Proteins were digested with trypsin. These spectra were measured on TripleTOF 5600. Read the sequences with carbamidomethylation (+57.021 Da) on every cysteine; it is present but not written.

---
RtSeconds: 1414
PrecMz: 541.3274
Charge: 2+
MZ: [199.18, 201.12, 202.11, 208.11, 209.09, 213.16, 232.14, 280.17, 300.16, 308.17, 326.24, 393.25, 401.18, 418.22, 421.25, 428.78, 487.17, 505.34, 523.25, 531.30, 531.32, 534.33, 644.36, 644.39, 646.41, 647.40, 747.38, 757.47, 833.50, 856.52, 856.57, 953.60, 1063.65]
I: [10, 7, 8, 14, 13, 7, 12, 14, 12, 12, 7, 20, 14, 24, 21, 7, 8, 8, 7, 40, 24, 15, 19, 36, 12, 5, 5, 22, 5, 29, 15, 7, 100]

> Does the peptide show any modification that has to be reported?
No.

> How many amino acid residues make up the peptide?
It has 9 residues.

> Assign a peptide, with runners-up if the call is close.
QPVLLIWGR
Estimated confidence: 0.99

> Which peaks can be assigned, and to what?
y5 (644.39), y3 (418.22), y6 (757.47), b4-17 (421.25), b5-17 (534.33), b2-18 (208.11), b2-17 (209.09), y2 (232.14), int VLL (326.24), y7^2 (428.78), y8 (953.60), b7-17 (833.50)